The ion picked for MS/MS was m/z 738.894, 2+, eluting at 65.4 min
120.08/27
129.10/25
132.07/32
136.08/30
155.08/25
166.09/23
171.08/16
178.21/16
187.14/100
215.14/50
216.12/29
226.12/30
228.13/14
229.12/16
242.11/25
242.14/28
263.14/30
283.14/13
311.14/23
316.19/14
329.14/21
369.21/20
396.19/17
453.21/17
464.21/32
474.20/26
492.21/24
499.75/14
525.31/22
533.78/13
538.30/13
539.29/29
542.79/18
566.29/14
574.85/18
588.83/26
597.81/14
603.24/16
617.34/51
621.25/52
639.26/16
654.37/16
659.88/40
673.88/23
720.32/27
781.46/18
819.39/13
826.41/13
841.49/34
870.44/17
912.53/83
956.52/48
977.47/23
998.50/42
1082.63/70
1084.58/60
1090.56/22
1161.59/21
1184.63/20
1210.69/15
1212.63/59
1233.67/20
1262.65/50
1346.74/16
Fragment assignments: 166.09 is y(1), 977.47 is y(8), 1090.56 is y(9), 1161.59 is y(10), 1262.65 is y(11), 215.14 is b(2), 316.19 is b(3), 956.52 is b(9), 1084.58 is b(10), 542.79 is b(10)^2, 1212.63 is b(11), 369.21 is b(4)-H2O, 533.78 is b(10)-H2O^2, 597.81 is b(11)-H2O^2, 187.14 is a(2), 1184.63 is a(11), 120.08 is Imm-F
Putative peptide: TLTALDRGQQQVF, 99%
Modified residues: none | Molecular formula: C64H105N19O21 | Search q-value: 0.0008 | Source protein: Trifunctional enzyme subunit alpha, mitochondrial (HADHA, P40939) | Organism: Homo sapiens | Neutral mass: 1475.773 Da

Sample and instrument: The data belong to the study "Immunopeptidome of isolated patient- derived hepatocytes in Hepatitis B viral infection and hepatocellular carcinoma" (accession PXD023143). Sample source (organism): Homo sapiens. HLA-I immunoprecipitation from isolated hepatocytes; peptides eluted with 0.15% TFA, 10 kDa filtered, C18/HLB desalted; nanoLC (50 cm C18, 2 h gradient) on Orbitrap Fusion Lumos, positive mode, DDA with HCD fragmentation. Experimental condition: extract: HLA-I bound peptides (immunoprecipitation). The peptides were not produced by a protease digestion step. Mass spectrometer Orbitrap Fusion Lumos, fragmentation HCD.